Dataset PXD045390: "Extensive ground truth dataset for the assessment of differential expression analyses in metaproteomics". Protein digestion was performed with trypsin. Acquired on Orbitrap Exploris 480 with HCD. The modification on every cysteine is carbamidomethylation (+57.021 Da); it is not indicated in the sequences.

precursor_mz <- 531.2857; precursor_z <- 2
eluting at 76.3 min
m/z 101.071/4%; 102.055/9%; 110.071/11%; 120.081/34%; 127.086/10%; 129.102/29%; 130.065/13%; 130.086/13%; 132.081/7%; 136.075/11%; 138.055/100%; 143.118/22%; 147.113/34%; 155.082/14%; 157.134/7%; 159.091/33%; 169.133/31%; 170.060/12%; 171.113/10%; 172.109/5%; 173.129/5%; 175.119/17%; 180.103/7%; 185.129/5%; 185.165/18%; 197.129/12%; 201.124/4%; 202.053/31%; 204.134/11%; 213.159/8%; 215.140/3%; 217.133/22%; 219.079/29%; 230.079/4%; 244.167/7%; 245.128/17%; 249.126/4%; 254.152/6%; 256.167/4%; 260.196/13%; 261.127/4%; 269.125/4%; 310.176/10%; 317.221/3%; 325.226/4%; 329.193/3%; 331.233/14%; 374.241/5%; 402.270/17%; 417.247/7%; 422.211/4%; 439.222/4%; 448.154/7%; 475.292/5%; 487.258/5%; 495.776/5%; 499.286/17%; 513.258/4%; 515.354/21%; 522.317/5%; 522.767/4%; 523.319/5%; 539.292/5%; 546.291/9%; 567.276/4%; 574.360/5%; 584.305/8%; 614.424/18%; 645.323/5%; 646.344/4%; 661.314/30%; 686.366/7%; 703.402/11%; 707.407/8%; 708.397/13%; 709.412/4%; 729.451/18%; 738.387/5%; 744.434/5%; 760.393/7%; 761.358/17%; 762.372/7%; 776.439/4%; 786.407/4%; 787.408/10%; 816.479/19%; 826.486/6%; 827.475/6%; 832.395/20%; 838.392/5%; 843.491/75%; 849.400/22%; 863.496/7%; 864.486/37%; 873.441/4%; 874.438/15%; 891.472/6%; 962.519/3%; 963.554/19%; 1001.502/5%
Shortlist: {"AM(+15.99)NDVLAALK": "99%"}
Mods: oxidation on M2
Molecular formula: C45H80N12O15S
Precursor mass error: -1.7 ppm
Backbone bonds with an ion: 8 of 9
Identified fragments: 129.102 y1-H2O; 130.086 y1-NH3; 147.113 y1; 155.082 b2-CH4SO; 219.079 b2; 256.167 internal-LAA; 260.196 y2; 269.125 b3-CH4SO; 331.233 y3; 402.270 y4; 448.154 b4; 487.258 y9-NH3++; 499.286 prec-CH4SO++; 515.354 y5; 522.767 prec-NH3++; 614.424 y6; 729.451 y7; 843.491 y8